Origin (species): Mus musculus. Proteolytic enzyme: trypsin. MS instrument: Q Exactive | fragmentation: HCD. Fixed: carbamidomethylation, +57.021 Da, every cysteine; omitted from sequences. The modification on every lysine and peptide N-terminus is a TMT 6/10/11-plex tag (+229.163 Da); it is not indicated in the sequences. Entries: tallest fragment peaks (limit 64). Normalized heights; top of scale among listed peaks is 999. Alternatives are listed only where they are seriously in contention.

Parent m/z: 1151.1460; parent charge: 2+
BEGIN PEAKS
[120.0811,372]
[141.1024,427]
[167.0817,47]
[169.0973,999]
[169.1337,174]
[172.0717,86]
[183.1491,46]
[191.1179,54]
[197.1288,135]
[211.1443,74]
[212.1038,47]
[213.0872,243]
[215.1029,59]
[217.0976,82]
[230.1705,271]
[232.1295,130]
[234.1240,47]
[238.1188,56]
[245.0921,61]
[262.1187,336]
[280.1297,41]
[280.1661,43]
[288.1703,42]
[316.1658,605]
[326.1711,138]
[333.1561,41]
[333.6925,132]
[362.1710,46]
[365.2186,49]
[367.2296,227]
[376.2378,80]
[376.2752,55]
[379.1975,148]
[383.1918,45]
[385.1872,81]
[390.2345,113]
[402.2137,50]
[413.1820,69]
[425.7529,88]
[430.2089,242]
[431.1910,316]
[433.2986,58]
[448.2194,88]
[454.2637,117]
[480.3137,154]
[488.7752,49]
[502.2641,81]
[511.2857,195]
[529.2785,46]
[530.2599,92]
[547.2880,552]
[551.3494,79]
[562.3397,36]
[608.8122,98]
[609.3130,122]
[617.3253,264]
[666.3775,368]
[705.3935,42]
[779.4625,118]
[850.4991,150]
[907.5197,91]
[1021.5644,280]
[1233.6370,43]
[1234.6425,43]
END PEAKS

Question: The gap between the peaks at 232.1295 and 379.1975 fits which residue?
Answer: The two peaks differ by 147.0680; this matches phenylalanine (F), residue mass 147.0684.

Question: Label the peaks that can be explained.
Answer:
mz,ion
232.13,y2 +NV
379.20,y3 +F
547.29,y5 +PA
367.23,b1 +H
480.31,b2 +I
551.35,b3 +A
666.38,b4 +D
779.46,b5 +L
850.50,b6 +A
907.52,b7 +G
1021.56,b8 +N
1233.64,b10 +PD
617.33,b10²⁺
215.10,y2-NH3
362.17,y3-NH3
530.26,y5-NH3
608.81,b10-NH3²⁺
316.17,int(PAF)
326.17,int(PDL)
333.16,int(AFN)
365.22,int(PVPA)
430.21,int(PAFN)
120.08,Imm-F
230.17,whole tag
609.31,b10-NH3²⁺+i
1234.64,b10+i

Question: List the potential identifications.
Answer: HIADLAGNPDLVLPVPAFNV
ID confidence: 99%

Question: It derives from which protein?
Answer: Beta-enolase (Eno3, P21550), residues 133 to 152.

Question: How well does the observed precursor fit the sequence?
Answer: Using the theoretical m/z of 1151.1439, one obtains an error of +1.9 ppm.